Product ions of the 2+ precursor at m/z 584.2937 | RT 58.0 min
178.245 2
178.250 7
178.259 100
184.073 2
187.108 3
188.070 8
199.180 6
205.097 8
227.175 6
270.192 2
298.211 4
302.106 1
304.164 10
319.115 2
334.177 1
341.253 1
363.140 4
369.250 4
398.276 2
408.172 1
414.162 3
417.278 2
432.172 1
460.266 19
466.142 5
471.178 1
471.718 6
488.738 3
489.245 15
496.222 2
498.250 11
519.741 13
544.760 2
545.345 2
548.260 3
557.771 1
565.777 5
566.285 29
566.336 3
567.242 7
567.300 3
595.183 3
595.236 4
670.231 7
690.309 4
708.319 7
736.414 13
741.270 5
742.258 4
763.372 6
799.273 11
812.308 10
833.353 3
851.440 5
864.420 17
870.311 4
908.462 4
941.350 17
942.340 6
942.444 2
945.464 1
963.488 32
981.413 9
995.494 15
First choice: ATSGDYLRVW
Match probability: 99%
Precursor error: +0.7 ppm
Share of listed intensity explained: 35%
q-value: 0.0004
Species: Homo sapiens
Residues whose order the peaks leave open: A1-T2
Fragment ions:
b9	963.488
y3	460.266
b8	864.420
y8	995.494
y8-H2O²⁺	489.245
y5	736.414
y8²⁺	498.250
y2	304.164
y1	205.097
a6	567.242
b7	708.319
y6	851.440
b7-H2O	690.309
y7	908.462
b6	595.236
b5-H2O	414.162
b5	432.172

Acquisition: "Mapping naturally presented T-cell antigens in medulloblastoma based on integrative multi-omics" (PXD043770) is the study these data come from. In terms of species, the sample is from Homo sapiens. Sample details: material: brain tumor tissue; clinical group: medulloblastoma; extract: HLA class I immunoprecipitation (W6/32). No protease was added before measurement. Mass spectrometer: Orbitrap Fusion Lumos. Fragmentation method: CID.